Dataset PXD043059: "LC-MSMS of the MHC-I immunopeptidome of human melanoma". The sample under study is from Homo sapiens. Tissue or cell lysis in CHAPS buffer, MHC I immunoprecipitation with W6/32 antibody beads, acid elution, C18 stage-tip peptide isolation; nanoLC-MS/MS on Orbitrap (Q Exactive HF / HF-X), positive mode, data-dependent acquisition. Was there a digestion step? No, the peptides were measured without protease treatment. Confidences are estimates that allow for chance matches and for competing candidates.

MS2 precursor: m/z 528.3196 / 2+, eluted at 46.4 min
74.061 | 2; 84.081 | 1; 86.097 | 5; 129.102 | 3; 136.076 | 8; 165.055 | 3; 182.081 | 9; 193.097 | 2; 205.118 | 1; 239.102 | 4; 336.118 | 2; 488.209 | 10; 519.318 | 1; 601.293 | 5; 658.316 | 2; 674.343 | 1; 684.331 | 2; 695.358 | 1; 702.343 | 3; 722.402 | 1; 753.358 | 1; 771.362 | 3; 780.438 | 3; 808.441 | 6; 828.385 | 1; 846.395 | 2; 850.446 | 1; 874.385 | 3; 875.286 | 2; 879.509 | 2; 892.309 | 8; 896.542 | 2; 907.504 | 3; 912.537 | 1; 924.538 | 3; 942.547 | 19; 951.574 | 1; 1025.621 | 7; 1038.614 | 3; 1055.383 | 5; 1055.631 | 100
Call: SPQRRSLVL
Match probability: 60%
Lower-ranked matches: none
Measured neutral mass: 1054.625 Da
Interpreted peaks: 86.10 (L/I immonium); 519.32 (parent-H2O++); 695.36 (b6-NH3+); 808.44 (b7-NH3+); 896.54 (a8+); 907.50 (b8-NH3+); 924.54 (b8+); 951.57 (y8-NH3+); 1055.63 (parent+)